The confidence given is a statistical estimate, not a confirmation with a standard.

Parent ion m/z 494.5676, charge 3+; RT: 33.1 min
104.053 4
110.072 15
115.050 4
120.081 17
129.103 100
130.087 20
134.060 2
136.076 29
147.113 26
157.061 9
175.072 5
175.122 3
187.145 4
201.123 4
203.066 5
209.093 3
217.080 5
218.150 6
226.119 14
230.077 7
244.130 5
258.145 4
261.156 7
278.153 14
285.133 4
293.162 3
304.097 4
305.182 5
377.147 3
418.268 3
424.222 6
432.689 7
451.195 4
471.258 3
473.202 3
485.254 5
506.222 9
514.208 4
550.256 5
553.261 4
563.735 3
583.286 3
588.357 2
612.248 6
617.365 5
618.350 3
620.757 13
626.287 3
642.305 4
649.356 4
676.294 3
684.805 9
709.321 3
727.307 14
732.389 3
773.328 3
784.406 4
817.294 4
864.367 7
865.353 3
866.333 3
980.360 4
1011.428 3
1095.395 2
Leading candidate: LKNDFHC[Propionamide]EYNK
P(correct): 90%
Chemical formula: C65H96N18O20S
Calculated mass: 1480.6769 Da
Protein: S-ribosylhomocysteine lyase (luxS, D8DYD4)
Location: 140-150
Protein's organism: Segatella baroniae
Neutral mass: 1480.681 Da
Interpreted peaks: 129.103 is y1-H2O | 136.076 is Imm-Y | 147.113 is y1 | 130.087 is y1-NH3 | 120.081 is Imm-F | 110.072 is Imm-H | 727.307 is y5 | 620.757 is y9(2+) | 684.805 is y10(2+) | 506.222 is y7(2+) | 230.077 is int(ND) | 261.156 is y2 | 432.689 is y6(2+) | 864.367 is y6 | 424.222 is y3 | 612.248 is y9-NH3(2+) | 244.130 is y2-NH3 | 514.208 is int(NDFH) | 285.133 is int(FH) | 304.097 is int(C[Propionamide]E) | 553.261 is y4 | 563.735 is y8(2+) | 1011.428 is y7 | 471.258 is b4 | 676.294 is y10-NH3(2+) | 377.147 is int(NDF)

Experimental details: Organism(s): Segatella baroniae B14. Recorded for this sample: strain: B14; material: cells; medium: M2-B. The digest was prepared with trypsin. The peptide ions were fragmented by HCD; the mass spectrometer was Q Exactive HF.